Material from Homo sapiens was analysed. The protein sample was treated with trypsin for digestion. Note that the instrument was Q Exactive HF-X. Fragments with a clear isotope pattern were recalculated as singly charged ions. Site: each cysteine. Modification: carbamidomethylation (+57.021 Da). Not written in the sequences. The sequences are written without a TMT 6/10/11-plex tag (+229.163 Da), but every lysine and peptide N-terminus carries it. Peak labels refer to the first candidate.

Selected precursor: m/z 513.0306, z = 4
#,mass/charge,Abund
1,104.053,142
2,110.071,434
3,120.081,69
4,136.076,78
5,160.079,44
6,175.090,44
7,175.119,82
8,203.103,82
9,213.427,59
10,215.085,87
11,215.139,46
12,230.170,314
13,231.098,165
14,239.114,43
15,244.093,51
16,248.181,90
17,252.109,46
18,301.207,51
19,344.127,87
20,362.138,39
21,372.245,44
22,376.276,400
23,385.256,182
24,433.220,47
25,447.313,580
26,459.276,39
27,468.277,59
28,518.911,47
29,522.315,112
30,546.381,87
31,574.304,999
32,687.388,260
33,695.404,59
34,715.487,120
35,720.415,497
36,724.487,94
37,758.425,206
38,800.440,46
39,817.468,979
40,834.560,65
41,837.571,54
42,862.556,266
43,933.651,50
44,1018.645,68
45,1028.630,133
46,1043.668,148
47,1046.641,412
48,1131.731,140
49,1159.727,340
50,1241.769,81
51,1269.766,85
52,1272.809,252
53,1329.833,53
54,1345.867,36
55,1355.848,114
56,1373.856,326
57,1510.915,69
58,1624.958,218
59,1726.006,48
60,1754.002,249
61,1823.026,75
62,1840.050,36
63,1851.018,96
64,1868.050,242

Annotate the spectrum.
y1 = 175.12, y3 = 385.26, y4 = 522.32, y6 = 720.42, y7 = 817.47, b1 = 301.21, b2 = 372.25, b3 = 459.28, b4 = 574.30, b5 = 687.39, b6 = 758.43, y7-NH3 = 800.44, int MTE-H2O = 344.13, int MTE = 362.14, int PPTH = 433.22, imm M = 104.05, imm H = 110.07, intact tag = 230.17

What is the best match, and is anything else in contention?
  AASDIAMTELPPTHPIR: confident

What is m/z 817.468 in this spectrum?
The peak at m/z 817.468 is y7: the last 7 residues (PPTHPIR), charge 1+.

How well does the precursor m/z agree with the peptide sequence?
Theory gives m/z 513.0305; the error is then +0.3 ppm.

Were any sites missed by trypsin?
No, none.